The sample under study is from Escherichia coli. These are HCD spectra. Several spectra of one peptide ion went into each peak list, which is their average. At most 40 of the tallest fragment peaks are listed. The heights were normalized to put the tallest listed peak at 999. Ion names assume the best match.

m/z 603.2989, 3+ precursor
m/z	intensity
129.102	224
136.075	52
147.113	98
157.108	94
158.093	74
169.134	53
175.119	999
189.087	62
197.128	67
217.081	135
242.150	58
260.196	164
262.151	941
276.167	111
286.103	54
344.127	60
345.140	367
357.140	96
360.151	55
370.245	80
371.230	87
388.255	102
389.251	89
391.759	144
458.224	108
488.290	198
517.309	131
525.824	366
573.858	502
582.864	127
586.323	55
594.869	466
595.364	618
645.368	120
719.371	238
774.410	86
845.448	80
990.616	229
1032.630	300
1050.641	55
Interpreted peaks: 175.12 y1+; 276.17 y2+; 389.25 y3+; 517.31 y4+; 645.37 y5+; 774.41 y6+; 845.45 y7+; 157.11 y1-H2O+; 158.09 y1-NH3+
Peptide matches:
1. VKEGFDSAEAEQQLTR, 90%
Backbone bonds with an ion: 7 of 15